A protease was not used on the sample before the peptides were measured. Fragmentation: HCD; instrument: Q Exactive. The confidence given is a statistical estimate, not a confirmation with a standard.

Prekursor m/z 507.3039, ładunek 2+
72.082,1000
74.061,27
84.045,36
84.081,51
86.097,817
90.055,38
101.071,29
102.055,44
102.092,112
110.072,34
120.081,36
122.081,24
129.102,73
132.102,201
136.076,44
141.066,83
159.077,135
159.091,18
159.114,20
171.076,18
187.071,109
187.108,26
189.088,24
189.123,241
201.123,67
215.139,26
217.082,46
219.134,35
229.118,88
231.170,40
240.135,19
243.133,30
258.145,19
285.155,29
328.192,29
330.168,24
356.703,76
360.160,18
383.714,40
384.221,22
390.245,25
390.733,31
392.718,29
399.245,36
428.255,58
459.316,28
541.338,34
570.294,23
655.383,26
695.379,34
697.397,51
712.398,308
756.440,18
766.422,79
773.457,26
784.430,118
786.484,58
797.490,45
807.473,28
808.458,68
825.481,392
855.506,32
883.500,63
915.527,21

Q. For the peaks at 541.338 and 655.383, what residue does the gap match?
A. Measured gap 114.045 versus residue mass 114.043: a match to asparagine (N).

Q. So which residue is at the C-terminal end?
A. Alanine, A.

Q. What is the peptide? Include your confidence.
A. KEAVLNGLVA
Estimated probability: 99%
Next best: none

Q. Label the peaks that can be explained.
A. 90.055 = y1; 189.123 = y2; 258.145 = b2; 428.255 = b4; 541.338 = b5; 655.383 = b6; 328.192 = b6^2; 712.398 = b7; 356.703 = b7^2; 825.481 = b8; 240.135 = b2-H2O; 695.379 = b7-NH3; 807.473 = b8-H2O; 808.458 = b8-NH3; 797.490 = a8; 285.155 = internal LNG; 72.082 = imm V; 84.045 = imm E-H2O; 84.081 = imm K-NH3; 86.097 = imm L/I; 102.055 = imm E

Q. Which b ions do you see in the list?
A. b2, b4, b5, b6, b7 and b8.